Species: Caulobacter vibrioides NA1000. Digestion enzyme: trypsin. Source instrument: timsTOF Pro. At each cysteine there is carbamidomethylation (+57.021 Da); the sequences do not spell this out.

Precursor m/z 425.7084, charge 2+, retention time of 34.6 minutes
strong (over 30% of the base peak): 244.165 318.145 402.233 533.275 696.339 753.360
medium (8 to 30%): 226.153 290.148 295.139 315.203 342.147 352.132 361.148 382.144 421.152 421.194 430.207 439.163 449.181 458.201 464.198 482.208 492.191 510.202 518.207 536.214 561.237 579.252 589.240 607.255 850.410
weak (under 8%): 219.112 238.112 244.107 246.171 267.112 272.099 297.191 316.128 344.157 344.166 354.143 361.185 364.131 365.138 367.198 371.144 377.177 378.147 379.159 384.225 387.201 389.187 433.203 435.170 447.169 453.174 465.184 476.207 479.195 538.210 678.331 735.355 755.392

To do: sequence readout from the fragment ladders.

The neutral mass calculated from the precursor m/z 425.7084 and charge 2+ is 849.402 Da.

Beginning at water plus a proton (19.018), read the y ions from the C-terminus:
y2 244.165: +225.147 = possibly K + P
y3 315.203: +71.038 = A
y4 402.233: +87.030 = S
y5 533.275: +131.042 = M
y6 696.339: +163.064 = Y
y7 753.360: +57.021 = G
Difference between MH+ and the last y ion: 97.05 = P

Here is the b series, read from the N-terminus and starting from a proton (1.007):
b ion 318.145: +317.138 = possibly M + W
b ion 449.181: +131.036 = M
b ion 536.214: +87.033 = S
b ion 607.255: +71.041 = A
Subtracting water and the last b ion from MH+: 225.14 = possibly K + P

From these steps alone: PGYMSA(225.147 Da).

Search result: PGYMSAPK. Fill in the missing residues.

225.147 Da is PK, whose residues add up to 225.148.
Peptide mass: 849.405 Da (calculated).

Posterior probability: 0.99
Fragment matches:
y7	753.360
y2	244.165
b3	318.145
y6	696.339
y4	402.233
y5	533.275
b6	607.255
parent	850.410
y3	315.203
internal YMS	382.144
b5	536.214
y2-H2O	226.153
b5-H2O	518.207
internal GYM	352.132
b4	449.181
b6-H2O	589.240
internal GYMS	439.163
a3	290.148
y7-H2O	735.355
internal YMS-H2O	364.131
y6-H2O	678.331
y4-H2O	384.225
y3-H2O	297.191